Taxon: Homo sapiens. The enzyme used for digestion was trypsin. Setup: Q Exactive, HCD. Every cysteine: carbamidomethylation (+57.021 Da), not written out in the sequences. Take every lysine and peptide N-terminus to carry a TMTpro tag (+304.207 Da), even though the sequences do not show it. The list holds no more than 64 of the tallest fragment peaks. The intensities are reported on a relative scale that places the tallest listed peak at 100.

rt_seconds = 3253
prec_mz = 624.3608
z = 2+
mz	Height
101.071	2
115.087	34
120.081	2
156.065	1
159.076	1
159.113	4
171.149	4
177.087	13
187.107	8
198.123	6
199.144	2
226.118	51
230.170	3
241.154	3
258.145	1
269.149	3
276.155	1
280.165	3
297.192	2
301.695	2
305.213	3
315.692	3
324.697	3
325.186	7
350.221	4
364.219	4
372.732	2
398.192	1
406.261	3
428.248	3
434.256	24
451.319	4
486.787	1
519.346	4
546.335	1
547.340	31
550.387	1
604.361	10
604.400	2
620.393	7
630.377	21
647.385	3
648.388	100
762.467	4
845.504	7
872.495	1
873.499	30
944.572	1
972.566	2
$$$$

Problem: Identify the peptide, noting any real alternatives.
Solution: {"ELTPQVVSA": "99%"}

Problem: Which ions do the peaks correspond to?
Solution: 177.087 -> y2; 276.155 -> y3; 434.256 -> b1; 547.340 -> b2; 648.388 -> b3; 873.499 -> b5; 972.566 -> b6; 159.076 -> y2-H2O; 258.145 -> y3-H2O; 630.377 -> b3-H2O; 406.261 -> a1; 519.346 -> a2; 620.393 -> a3; 845.504 -> a5; 944.572 -> a6; 159.113 -> internal-VS-CO; 171.149 -> internal-VV-CO; 187.107 -> internal-VS; 198.123 -> internal-PQ-CO; 199.144 -> internal-VV; 226.118 -> internal-PQ; 325.186 -> internal-PQV; 101.071 -> imm. Q; 305.213 -> cleaved tag

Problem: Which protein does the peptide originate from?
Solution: Vinculin (VCL, P18206), residues 670 to 678.

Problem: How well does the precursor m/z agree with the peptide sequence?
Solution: Using the theoretical m/z of 624.3620, one obtains an error of -1.9 ppm.